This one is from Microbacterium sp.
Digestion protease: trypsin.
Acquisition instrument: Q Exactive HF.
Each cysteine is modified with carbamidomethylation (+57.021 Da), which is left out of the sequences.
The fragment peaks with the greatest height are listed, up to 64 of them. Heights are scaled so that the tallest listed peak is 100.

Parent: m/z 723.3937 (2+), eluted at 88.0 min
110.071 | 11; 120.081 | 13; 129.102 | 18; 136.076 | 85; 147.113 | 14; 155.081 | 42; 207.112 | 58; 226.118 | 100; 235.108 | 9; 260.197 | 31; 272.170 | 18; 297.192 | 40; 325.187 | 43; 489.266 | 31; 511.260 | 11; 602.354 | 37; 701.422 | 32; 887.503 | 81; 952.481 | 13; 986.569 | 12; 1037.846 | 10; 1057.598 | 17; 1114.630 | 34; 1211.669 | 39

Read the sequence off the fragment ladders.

A neutral mass of 1444.773 Da follows from the precursor at m/z 723.3937 with charge 2+.

y ladder (C-terminus first), start = water + proton (19.018):
y1 147.113: +128.095 = K
y2 260.197: +113.084 = L/I
y? 489.266: +229.069 = a gap that fits D + N (order open)
y? 602.354: +113.088 = L/I
y? 701.422: +99.068 = V
y? 887.503: +186.081 = W
y? 986.569: +99.066 = V
y? 1057.598: +71.029 = A
y? 1114.630: +57.032 = G
y? 1211.669: +97.039 = P
Last y -> MH+ (whole peptide): 234.11 = a gap that fits A + Y, or F + S, or H + P (order open)

Together the steps give <gap 234.11>PGAVWVL<gap 229.069>LK, with each open stretch written as its mass. Read L as L or I.

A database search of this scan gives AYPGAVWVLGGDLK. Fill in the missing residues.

234.11: AY, 234.100 by calculation
229.069: GGD, 229.070 by calculation
Its calculated mass is 1444.771 Da, and the precursor gives 1444.773.

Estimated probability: 0.99
Annotated peaks: 147.113: y1, 260.197: y2, 489.266: y5, 602.354: y6, 701.422: y7, 887.503: y8, 986.569: y9, 1057.598: y10, 1114.630: y11, 1211.669: y12, 235.108: b2, 129.102: y1-H2O, 207.112: a2, 155.081: PG internal, 226.118: PGA internal, 325.187: PGAV internal, 136.076: immonium Y